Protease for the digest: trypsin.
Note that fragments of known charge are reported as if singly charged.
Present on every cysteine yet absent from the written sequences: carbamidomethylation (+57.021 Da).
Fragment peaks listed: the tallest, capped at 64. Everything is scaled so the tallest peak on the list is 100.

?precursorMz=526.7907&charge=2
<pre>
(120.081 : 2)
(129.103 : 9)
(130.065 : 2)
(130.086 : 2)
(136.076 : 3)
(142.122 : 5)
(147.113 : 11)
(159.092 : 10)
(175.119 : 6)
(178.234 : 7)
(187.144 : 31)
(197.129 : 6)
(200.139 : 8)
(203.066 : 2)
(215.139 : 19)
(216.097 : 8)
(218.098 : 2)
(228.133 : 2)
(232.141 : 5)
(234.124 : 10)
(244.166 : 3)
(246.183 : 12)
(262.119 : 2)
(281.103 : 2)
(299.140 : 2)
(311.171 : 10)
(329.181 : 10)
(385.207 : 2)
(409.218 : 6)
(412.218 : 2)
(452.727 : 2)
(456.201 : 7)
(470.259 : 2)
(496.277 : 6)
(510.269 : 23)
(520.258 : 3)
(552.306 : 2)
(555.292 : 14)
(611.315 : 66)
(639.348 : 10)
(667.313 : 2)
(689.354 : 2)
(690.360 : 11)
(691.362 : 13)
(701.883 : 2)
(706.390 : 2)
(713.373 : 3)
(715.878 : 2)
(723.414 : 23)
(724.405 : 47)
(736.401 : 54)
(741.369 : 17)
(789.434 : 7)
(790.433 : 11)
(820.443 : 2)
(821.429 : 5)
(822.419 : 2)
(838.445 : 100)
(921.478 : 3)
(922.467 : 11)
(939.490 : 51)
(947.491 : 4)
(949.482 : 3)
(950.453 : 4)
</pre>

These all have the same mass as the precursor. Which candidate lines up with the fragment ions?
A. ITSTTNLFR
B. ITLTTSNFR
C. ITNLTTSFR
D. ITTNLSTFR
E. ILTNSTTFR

C fits best. Matched b and y ions by option: 4 for A, 4 for B, 9 for C, 5 for D and 3 for E.

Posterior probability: 0.99
Peaks accounted for: 120.081 -> imm F, 175.119 -> y(1), 187.144 -> a(2), 197.129 -> b(2)-H2O, 200.139 -> int(NL-CO), 215.139 -> b(2), 216.097 -> int(TN), 228.133 -> int(NL), 311.171 -> b(3)-H2O, 329.181 -> b(3), 409.218 -> y(3), 510.269 -> y(4), 611.315 -> y(5), 706.390 -> y(6)-H2O, 713.373 -> b(7)-H2O, 724.405 -> y(6), 820.443 -> y(7)-H2O, 821.429 -> y(7)-NH3, 838.445 -> y(7), 921.478 -> y(8)-H2O, 922.467 -> y(8)-NH3, 939.490 -> y(8)